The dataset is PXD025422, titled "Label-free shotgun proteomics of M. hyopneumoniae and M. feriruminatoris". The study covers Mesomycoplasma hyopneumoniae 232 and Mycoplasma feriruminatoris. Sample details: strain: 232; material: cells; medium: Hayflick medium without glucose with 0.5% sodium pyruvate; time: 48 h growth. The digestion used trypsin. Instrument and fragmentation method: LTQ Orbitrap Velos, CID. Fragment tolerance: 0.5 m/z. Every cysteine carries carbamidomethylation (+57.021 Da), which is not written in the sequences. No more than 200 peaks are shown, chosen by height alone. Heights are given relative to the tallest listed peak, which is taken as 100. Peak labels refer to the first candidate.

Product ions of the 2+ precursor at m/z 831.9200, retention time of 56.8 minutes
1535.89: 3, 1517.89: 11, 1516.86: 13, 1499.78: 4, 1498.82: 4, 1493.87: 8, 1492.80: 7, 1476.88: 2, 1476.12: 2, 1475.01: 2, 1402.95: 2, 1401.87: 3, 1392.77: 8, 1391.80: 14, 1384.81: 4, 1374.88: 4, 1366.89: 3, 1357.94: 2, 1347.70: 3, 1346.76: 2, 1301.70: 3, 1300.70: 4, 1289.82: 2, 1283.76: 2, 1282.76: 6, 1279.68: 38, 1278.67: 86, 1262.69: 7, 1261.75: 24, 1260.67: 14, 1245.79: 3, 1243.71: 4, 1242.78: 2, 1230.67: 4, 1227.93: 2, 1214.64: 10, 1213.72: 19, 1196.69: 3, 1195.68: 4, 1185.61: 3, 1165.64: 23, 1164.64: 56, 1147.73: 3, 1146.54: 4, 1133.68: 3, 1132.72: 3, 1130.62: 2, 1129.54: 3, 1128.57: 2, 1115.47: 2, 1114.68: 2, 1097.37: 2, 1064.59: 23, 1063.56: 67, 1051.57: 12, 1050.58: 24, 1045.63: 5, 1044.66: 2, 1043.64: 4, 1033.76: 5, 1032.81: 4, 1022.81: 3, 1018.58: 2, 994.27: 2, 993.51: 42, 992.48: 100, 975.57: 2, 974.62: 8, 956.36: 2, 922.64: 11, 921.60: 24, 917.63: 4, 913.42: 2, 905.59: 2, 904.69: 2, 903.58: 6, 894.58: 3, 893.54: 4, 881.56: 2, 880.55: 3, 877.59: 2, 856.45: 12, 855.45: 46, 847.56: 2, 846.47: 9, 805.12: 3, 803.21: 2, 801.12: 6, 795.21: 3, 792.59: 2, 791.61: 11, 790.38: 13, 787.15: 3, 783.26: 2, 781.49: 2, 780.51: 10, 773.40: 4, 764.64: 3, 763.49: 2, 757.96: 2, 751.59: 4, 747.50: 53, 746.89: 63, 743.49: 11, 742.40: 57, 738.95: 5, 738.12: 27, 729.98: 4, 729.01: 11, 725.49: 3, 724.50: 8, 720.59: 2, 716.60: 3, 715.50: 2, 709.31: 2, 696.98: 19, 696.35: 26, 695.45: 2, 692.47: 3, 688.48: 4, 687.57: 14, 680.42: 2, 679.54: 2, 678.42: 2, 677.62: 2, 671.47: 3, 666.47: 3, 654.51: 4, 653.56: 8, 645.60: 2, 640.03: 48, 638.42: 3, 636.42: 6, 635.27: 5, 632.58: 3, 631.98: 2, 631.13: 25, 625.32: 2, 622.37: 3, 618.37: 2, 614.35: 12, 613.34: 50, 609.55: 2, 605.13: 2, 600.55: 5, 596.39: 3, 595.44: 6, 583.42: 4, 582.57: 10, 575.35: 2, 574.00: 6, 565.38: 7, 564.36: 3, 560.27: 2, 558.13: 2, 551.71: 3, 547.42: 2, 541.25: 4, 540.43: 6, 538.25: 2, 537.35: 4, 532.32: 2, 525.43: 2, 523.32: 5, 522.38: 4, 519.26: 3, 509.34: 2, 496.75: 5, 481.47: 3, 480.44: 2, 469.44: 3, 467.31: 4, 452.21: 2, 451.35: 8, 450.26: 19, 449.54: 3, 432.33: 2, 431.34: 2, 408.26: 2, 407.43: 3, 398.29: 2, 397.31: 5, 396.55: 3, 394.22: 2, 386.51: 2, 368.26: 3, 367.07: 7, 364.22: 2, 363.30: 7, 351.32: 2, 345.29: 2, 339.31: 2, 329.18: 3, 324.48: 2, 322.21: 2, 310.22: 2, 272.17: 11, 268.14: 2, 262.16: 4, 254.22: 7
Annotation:
| m/z | ion |
|---|---|
| 262.16 | y2 |
| 363.30 | y3 |
| 450.26 | y4 |
| 613.34 | y5 |
| 742.40 | y6 |
| 855.45 | y7 |
| 992.48 | y8 |
| 1063.56 | y9 |
| 1164.64 | y10 |
| 1278.67 | y11 |
| 640.03 | y11++ |
| 1391.80 | y12 |
| 696.35 | y12++ |
| 1492.80 | y13 |
| 746.89 | y13++ |
| 272.17 | b3 |
| 671.47 | b7 |
| 921.60 | b9 |
| 1050.58 | b10 |
| 1213.72 | b11 |
| 1300.70 | b12 |
| 1516.86 | b14 |
| 974.62 | y8-H2O |
| 1260.67 | y11-H2O |
| 687.57 | y12-H2O++ |
| 738.12 | y13-H2O++ |
| 254.22 | b3-H2O |
| 903.58 | b9-H2O |
| 1195.68 | b11-H2O |
| 1282.76 | b12-H2O |
| 1384.81 | b13-NH3 |
| 1498.82 | b14-H2O |
| 780.51 | a8 |
| 364.22 | y3 iso1 |
| 614.35 | y5 iso1 |
| 743.49 | y6 iso1 |
| 856.45 | y7 iso1 |
| 904.69 | b9-H2O iso1 |
| 922.64 | b9 iso1 |
| 993.51 | y8 iso1 |
| 1051.57 | b10 iso1 |
| 1064.59 | y9 iso1 |
| 1165.64 | y10 iso1 |
| 1214.64 | b11 iso1 |
| 1279.68 | y11 iso1 |
| 1301.70 | b12 iso1 |
| 1392.77 | y12 iso1 |
| 1493.87 | y13 iso1 |
| 1517.89 | b14 iso1 |
Call: GITINTAHIEYSTDK (99%)
Theoretical neutral mass: 1661.8261 Da
Error: -0.4 ppm
Explained intensity: 64%
Bonds covered: 13 of 14
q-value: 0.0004
Protein: Elongation factor Tu (tuf, Q600B6)
Location: 66-80
Precursor neutral mass: 1661.825 Da
Stretches of unproven order: G1-I2